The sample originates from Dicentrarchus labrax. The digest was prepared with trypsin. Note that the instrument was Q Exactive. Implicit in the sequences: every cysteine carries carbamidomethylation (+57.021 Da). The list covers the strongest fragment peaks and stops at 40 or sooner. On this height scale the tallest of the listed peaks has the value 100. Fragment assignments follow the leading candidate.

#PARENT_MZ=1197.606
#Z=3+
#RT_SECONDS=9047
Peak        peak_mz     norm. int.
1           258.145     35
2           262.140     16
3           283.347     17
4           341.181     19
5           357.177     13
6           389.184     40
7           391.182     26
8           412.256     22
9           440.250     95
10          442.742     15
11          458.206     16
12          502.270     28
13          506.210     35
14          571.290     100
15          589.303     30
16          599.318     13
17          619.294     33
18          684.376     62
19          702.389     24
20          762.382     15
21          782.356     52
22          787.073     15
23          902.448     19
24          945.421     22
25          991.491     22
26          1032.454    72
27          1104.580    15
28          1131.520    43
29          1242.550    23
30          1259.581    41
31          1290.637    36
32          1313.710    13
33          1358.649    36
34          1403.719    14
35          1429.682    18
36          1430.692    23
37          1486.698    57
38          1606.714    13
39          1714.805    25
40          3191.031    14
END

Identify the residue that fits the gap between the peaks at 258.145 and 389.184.
Peak-to-peak difference 131.039; matches methionine (M), residue mass 131.040.

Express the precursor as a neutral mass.
Using (m/z − 1.00728) × 3, the mass is 3589.796 Da.

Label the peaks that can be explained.
* 262.14 = y2 +DK
* 391.18 = y3 +E
* 506.21 = y4 +D
* 619.29 = y5 +L
* 782.36 = y6 +Y
* 945.42 = y7 +Y
* 1032.45 = y8 +S
* 1131.52 = y9 +V
* 1259.58 = y10 +Q
* 1358.65 = y11 +V
* 1429.68 = y12 +A
* 1486.70 = y13 +G
* 1714.81 = y15 +DL
* 258.15 = b3 +TGV
* 389.18 = b4 +M
* 502.27 = b5 +I
* 589.30 = b6 +S
* 702.39 = b7 +I
* 1242.55 = y10-NH3
* 571.29 = b6-H2O
* 684.38 = b7-H2O
* 357.18 = internal ADLG
* 599.32 = internal PQYPL
* 762.38 = internal PQYPLY
* 1430.69 = y12 M+1

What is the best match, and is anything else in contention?
- TGVMISIPQYPLYSAALADLGAVQVSYYLDEDK | 99%

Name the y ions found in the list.
y2, y3, y4, y5, y6, y7, y8, y9, y10, y11, y12, y13 and y15.

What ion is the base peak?
Identity of m/z 571.290: b6-H2O - the first 6 residues (TGVMIS), charge 1+ after loss of water.

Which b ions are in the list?
b3, b4, b5, b6 and b7.

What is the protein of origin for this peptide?
Alanine aminotransferase 1 (si:ch211-217a12.1, A0A8C4NQU9), residues 233 to 265 (other genes whose proteins hold it: 1).